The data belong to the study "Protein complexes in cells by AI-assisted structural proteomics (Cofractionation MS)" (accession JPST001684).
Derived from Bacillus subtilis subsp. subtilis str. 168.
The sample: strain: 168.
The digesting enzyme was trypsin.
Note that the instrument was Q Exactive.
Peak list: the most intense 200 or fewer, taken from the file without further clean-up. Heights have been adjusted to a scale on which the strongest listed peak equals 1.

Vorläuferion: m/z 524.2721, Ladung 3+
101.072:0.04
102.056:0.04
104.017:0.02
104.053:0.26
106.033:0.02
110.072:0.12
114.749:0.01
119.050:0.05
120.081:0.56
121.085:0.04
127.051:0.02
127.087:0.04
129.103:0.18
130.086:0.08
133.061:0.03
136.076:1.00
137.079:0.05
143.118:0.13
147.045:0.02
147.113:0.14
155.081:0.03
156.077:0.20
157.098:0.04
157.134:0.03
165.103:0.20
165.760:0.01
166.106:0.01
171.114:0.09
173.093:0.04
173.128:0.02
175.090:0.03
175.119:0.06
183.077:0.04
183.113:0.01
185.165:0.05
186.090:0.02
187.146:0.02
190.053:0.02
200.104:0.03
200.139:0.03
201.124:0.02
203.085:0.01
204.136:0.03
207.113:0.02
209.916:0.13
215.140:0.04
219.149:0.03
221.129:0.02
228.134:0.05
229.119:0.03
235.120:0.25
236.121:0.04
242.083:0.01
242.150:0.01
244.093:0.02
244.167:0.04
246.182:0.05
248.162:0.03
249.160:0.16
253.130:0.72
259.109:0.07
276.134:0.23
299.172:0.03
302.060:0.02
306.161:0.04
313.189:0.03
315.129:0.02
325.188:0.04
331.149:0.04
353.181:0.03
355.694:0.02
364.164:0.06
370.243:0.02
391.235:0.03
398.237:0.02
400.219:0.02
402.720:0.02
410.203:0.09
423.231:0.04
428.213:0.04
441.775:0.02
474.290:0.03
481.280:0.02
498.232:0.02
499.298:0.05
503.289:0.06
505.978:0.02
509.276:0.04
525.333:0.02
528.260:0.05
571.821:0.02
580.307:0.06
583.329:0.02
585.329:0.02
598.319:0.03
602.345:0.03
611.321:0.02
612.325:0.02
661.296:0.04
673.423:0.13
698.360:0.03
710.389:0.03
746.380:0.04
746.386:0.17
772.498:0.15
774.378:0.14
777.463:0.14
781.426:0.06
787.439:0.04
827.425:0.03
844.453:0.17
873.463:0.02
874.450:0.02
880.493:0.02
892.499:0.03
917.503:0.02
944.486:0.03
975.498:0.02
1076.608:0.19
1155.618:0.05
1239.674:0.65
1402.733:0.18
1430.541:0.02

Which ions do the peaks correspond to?
101.072,immonium Q
102.056,immonium E
110.072,immonium H
120.081,immonium F
121.085,immonium F+i
136.076,immonium Y
137.079,immonium Y+i
156.077,y1
235.120,y2-H2O
236.121,y2-H2O+i
253.130,y2
331.149,b5^2
364.164,y3-NH3
498.232,int(PDRE)
528.260,y4
661.296,b5
698.360,y6
710.389,int(PDREIV)
746.386,a6
774.378,b6
944.486,b8

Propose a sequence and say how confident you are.
1. YPDREIVAVFQPH 0.99

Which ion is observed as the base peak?
The peak at m/z 136.076 comes from immonium Y, that is, the immonium ion of tyrosine.

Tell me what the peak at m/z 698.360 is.
The peak at m/z 698.360 is the ion y6, which here means the last 6 residues (AVFQPH), charge 1+.

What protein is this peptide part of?
UDP-N-acetylmuramate--L-alanine ligase (murC, P40778), residues 331 to 343.